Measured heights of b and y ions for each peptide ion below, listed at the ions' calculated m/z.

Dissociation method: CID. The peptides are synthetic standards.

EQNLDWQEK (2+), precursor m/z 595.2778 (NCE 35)
258.108 <63> <b(2)>
276.155 <62> <y(2)>
353.164 <2> <y(5)^2>
372.151 <11> <b(3)>
404.214 <129> <y(3)>
485.235 <24> <b(4)>
530.757 <12> <y(8)^2>
590.293 <53> <y(4)>
600.262 <1> <b(5)>
705.320 <1000> <y(5)>
786.342 <13> <b(6)>
818.404 <95> <y(6)>
914.400 <11> <b(7)>
932.447 <143> <y(7)>
1043.443 <11> <b(8)>
1060.506 <4> <y(8)>

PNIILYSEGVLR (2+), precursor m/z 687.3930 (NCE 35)
212.103 <192> <b(2)>
288.203 <70> <y(2)>
325.187 <427> <b(3)>
387.271 <39> <y(3)>
438.271 <313> <b(4)>
444.293 <202> <y(4)>
468.761 <4> <y(8)^2>
551.355 <337> <b(5)>
573.336 <189> <y(5)>
581.845 <6> <y(10)^2>
638.867 <7> <y(11)^2>
660.367 <482> <y(6)>
714.419 <231> <b(6)>
801.451 <61> <b(7)>
823.431 <990> <y(7)>
930.493 <88> <b(8)>
936.515 <1000> <y(8)>
987.515 <27> <b(9)>
1049.599 <598> <y(9)>
1086.583 <68> <b(10)>
1162.683 <191> <y(10)>
1199.667 <57> <b(11)>
1276.726 <37> <y(11)>

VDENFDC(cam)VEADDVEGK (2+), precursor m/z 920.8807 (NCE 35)
333.177 <93> <y(3)>
344.145 <17> <b(3)>
432.245 <84> <y(4)>
458.188 <52> <b(4)>
547.272 <182> <y(5)>
561.243 <13> <y(10)^2>
605.257 <148> <b(5)>
618.756 <3> <y(11)^2>
662.299 <298> <y(6)>
692.290 <13> <y(12)^2>
720.284 <186> <b(6)>
733.336 <621> <y(7)>
749.312 <60> <y(13)^2>
813.833 <184> <y(14)^2>
862.379 <1000> <y(8)>
871.346 <107> <y(15)^2>
880.314 <99> <b(7)>
961.447 <432> <y(9)>
979.383 <205> <b(8)>
1108.425 <212> <b(9)>
1121.478 <468> <y(10)>
1179.462 <117> <b(10)>
1236.505 <818> <y(11)>
1294.489 <134> <b(11)>
1383.573 <247> <y(12)>
1409.516 <87> <b(12)>
1497.616 <126> <y(13)>
1508.585 <125> <b(13)>
1626.659 <11> <y(14)>
1637.627 <130> <b(14)>
1694.649 <19> <b(15)>
1741.686 <2> <y(15)>

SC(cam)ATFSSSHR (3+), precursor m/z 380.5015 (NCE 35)
156.593 <1> <y(2)^2>
175.119 <7> <y(1)>
200.109 <4> <y(3)^2>
243.625 <14> <y(4)^2>
248.070 <137> <b(2)>
287.141 <25> <y(5)^2>
312.178 <14> <y(2)>
319.107 <30> <b(3)>
360.675 <72> <y(6)^2>
399.210 <25> <y(3)>
411.199 <184> <y(7)^2>
420.155 <11> <b(4)>
446.717 <1000> <y(8)^2>
483.193 <2> <b(9)^2>
486.242 <33> <y(4)>
567.223 <10> <b(5)>
573.274 <34> <y(5)>
654.255 <2> <b(6)>
720.342 <10> <y(6)>
741.287 <1> <b(7)>
821.390 <1> <y(7)>
892.427 <1> <y(8)>

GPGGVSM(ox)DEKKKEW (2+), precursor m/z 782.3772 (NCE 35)
269.124 <19> <b(4)>
334.140 <28> <y(2)>
368.193 <140> <b(5)>
455.225 <27> <b(6)>
462.235 <254> <y(3)>
551.763 <56> <b(11)^2>
555.268 <6> <y(8)^2>
590.330 <226> <y(4)>
598.784 <83> <y(9)^2>
602.260 <19> <b(7)>
615.811 <677> <b(12)^2>
648.319 <425> <y(10)^2>
676.829 <260> <y(11)^2>
680.332 <1000> <b(13)^2>
705.340 <610> <y(12)^2>
717.287 <226> <b(8)>
718.425 <272> <y(5)>
753.867 <72> <y(13)^2>
846.330 <94> <b(9)>
847.467 <283> <y(6)>
962.494 <83> <y(7)>
974.425 <244> <b(10)>
1102.520 <302> <b(11)>
1109.530 <58> <y(8)>
1196.562 <242> <y(9)>
1230.615 <148> <b(12)>
1295.630 <16> <y(10)>
1352.651 <12> <y(11)>
1359.657 <2> <b(13)>
1409.673 <25> <y(12)>

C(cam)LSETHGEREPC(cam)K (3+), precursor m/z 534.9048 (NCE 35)
267.123 <1> <y(4)^2>
274.122 <48> <b(2)>
307.143 <2> <y(2)>
345.174 <13> <y(5)^2>
361.154 <17> <b(3)>
393.166 <1> <b(7)^2>
404.196 <33> <y(3)>
409.695 <2> <y(6)^2>
438.206 <46> <y(7)^2>
490.197 <4> <b(4)>
506.735 <41> <y(8)^2>
557.259 <66> <y(9)^2>
591.244 <18> <b(5)>
600.259 <29> <b(10)^2>
621.780 <67> <y(10)^2>
648.786 <3> <b(11)^2>
665.296 <1000> <y(11)^2>
689.340 <6> <y(5)>
721.838 <59> <y(12)^2>
728.801 <23> <b(12)^2>
785.325 <1> <b(7)>
818.383 <2> <y(6)>
875.404 <9> <y(7)>
914.367 <2> <b(8)>
1012.463 <1> <y(8)>
1070.468 <1> <b(9)>
1113.511 <1> <y(9)>
1199.511 <1> <b(10)>

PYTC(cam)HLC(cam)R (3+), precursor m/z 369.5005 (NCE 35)
168.078 <1> <y(2)^2>
175.119 <78> <y(1)>
224.620 <12> <y(3)^2>
261.123 <143> <b(2)>
293.150 <105> <y(4)^2>
330.134 <112> <b(5)^2>
335.150 <196> <y(2)>
362.171 <39> <b(3)>
373.165 <44> <y(5)^2>
386.676 <29> <b(6)^2>
423.689 <1000> <y(6)^2>
448.234 <237> <y(3)>
505.221 <649> <y(7)^2>
522.202 <12> <b(4)>
585.293 <78> <y(4)>
659.261 <33> <b(5)>
745.323 <18> <y(5)>
772.345 <1> <b(6)>
846.371 <1> <y(6)>

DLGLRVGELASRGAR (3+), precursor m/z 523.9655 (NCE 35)
152.092 <1> <y(3)^2>
175.119 <44> <y(1)>
229.118 <52> <b(2)>
230.143 <9> <y(4)^2>
246.156 <6> <y(2)>
273.659 <17> <y(5)^2>
278.166 <1> <b(5)^2>
286.140 <53> <b(3)>
303.178 <58> <y(3)>
309.178 <20> <y(6)^2>
356.211 <1> <b(7)^2>
365.720 <1000> <y(7)^2>
399.224 <12> <b(4)>
430.241 <10> <y(8)^2>
458.752 <102> <y(9)^2>
459.279 <51> <y(4)>
477.274 <11> <b(9)^2>
508.286 <288> <y(10)^2>
546.311 <14> <y(5)>
555.325 <37> <b(5)>
556.309 <68> <b(11)^2>
586.336 <11> <y(11)^2>
617.348 <15> <y(6)>
634.359 <106> <b(12)^2>
642.878 <27> <y(12)^2>
654.393 <104> <b(6)>
662.870 <666> <b(13)^2>
671.389 <58> <y(13)^2>
698.389 <154> <b(14)^2>
711.415 <19> <b(7)>
730.432 <5> <y(7)>
840.457 <397> <b(8)>
859.474 <4> <y(8)>
916.496 <2> <y(9)>
953.541 <30> <b(9)>
1015.564 <1> <y(10)>
1024.579 <13> <b(10)>
1111.611 <4> <b(11)>